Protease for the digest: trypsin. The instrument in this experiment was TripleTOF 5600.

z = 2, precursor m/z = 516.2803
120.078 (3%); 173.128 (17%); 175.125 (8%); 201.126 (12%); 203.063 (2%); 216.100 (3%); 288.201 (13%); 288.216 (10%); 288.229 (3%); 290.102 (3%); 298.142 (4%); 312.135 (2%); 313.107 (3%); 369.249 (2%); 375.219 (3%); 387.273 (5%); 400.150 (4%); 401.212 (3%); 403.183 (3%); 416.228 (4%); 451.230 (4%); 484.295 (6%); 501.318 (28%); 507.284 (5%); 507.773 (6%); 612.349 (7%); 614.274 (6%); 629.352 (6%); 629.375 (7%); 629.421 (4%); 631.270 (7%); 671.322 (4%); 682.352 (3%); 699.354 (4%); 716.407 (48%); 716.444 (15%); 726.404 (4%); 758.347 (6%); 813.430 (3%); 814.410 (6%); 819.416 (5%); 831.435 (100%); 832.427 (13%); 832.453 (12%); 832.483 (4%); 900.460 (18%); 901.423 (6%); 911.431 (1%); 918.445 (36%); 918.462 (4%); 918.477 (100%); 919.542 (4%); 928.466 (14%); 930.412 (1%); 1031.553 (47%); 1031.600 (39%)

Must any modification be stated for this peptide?
No, none to report.

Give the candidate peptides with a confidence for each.
LSDSQNVLR (99%)

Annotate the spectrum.
173.128 a2+
201.126 b2+
216.100 int(SQ)
288.201 y2+
290.102 int(SDS)
298.142 b3-H2O+
387.273 y3+
403.183 b4+
451.230 y8-NH3++
484.295 y4-NH3+
501.318 y4+
507.773 precursor-NH3++
612.349 y5-NH3+
629.375 y5+
716.407 y6+
813.430 y7-H2O+
814.410 y7-NH3+
831.435 y7+
900.460 y8-H2O+
918.462 y8+
1031.553 precursor+

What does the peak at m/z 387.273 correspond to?
The ion y3+ gives the peak at m/z 387.273; it corresponds to the last 3 residues (VLR), charge 1+.